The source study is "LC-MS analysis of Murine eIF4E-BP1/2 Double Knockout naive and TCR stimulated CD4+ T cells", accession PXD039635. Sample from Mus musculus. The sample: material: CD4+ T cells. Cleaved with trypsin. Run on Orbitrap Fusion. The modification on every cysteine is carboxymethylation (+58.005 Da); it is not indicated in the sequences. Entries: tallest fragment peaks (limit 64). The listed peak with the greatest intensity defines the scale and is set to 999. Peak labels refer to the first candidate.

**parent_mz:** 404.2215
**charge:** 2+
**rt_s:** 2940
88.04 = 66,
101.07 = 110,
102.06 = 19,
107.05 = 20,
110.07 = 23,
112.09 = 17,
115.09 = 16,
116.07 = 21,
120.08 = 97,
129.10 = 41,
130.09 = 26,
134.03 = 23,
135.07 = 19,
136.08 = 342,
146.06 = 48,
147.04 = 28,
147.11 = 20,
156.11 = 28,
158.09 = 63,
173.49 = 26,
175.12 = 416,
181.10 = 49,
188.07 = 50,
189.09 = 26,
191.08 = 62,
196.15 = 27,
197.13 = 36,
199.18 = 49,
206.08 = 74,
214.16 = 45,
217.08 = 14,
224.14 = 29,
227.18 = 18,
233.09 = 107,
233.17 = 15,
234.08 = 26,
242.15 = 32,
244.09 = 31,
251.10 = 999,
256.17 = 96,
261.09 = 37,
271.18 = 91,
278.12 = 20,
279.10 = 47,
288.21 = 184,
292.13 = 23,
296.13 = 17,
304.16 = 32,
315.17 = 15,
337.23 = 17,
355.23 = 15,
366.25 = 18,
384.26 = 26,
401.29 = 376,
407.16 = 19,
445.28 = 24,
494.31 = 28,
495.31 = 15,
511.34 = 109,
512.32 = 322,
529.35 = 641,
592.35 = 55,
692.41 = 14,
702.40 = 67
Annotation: a1 88.04, imm(R-NH3) 112.09, imm(F) 120.08, y1-NH3 158.09, y1 175.12, y2-NH3 271.18, y2 288.21, int. GSF 292.13, y3-NH3 384.26, y3 401.29, b4 407.16, y6 692.41
Interpretation: DGSFLIR
Probability correct: 90%
PTMs: none | Molecular formula: C36H58N10O11 | Precursor error: -0.3 ppm | Observed mass: 806.428 Da | Order taken from the database: G2-F4